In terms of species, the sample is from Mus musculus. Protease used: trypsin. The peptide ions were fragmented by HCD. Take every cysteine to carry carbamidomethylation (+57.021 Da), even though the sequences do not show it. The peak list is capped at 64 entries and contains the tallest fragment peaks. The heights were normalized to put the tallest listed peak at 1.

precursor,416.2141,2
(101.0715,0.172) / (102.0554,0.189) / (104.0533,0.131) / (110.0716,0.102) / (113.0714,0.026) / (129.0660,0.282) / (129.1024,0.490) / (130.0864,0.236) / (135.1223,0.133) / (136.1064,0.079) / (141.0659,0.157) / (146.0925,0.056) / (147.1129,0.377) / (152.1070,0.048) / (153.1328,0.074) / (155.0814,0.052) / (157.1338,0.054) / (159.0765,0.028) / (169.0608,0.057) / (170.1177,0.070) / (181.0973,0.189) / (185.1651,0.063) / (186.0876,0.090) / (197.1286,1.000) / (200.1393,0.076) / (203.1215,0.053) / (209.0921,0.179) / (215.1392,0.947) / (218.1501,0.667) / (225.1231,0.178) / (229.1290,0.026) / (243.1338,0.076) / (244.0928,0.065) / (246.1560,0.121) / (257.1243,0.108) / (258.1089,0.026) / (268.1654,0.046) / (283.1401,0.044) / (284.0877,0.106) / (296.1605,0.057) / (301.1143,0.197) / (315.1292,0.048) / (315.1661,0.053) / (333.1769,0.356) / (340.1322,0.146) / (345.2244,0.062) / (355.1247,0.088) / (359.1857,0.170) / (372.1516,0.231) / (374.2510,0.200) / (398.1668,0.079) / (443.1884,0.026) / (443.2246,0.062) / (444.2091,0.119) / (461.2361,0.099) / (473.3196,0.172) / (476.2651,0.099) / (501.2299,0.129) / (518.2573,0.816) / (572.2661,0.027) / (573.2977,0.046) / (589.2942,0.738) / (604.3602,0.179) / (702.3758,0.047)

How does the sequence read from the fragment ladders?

The neutral mass is 830.414 Da for the 2+ precursor at m/z 416.2141.

The y series goes from the C-terminus, and its starting value is water plus a proton (19.018):
y1 147.1129: +128.0951 = K
y2 218.1501: +71.0372 = A
y3 333.1769: +115.0268 = D
y4 461.2361: +128.0592 = Q
y5 518.2573: +57.0212 = G
y6 589.2942: +71.0369 = A
y7 702.3758: +113.0816 = L/I
From the last y ion to the intact peptide (MH+): 129.05 = E

Peptide: ELAGQDAK | calculated mass: 830.413 Da. The ladders do not distinguish L from I.

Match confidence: 99%
Annotation:
mz,ion
101.0715,immonium Q
102.0554,a1
129.0660,int. AG
129.1024,y1-H2O
130.0864,y1-NH3
147.1129,y1
186.0876,int. GQ
200.1393,y2-H2O
215.1392,a2
218.1501,y2
225.1231,b2-H2O
243.1338,b2
244.0928,int. QD
257.1243,int. AGQ
296.1605,b3-H2O
301.1143,int. GQD
315.1292,int. QDA
315.1661,y3-H2O
333.1769,y3
372.1516,int. AGQD
443.2246,y4-H2O
444.2091,y4-NH3
461.2361,y4
501.2299,y5-NH3
518.2573,y5
572.2661,y6-NH3
589.2942,y6
702.3758,y7